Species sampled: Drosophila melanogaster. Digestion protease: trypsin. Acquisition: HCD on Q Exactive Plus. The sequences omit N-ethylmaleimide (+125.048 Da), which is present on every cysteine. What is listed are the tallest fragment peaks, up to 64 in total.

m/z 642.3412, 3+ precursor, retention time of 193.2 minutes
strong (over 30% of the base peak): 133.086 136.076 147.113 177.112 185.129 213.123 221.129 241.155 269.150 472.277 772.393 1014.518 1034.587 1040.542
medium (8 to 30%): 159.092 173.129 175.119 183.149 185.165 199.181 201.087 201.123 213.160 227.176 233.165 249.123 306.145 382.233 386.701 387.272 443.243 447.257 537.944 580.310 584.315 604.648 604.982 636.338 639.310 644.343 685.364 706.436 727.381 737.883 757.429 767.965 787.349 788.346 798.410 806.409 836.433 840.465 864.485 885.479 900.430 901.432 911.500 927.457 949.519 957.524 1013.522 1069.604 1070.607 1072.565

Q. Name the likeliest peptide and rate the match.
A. ISLHEFLAELSTHTAQK
Estimated confidence: high

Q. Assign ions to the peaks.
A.
mz,ion
772.39,y7
1040.54,b9
1014.52,y9
147.11,y1
885.48,y8
604.98,y16+++ iso1
911.50,b8
584.32,y5
806.41,y14++
537.94,y14+++
840.47,b7
201.12,b2
737.88,y13++
727.38,b6
604.65,y16+++
447.26,y4
173.13,a2
443.24,y8++
636.34,p-H2O+++
386.70,y7++
580.31,b5
685.36,y6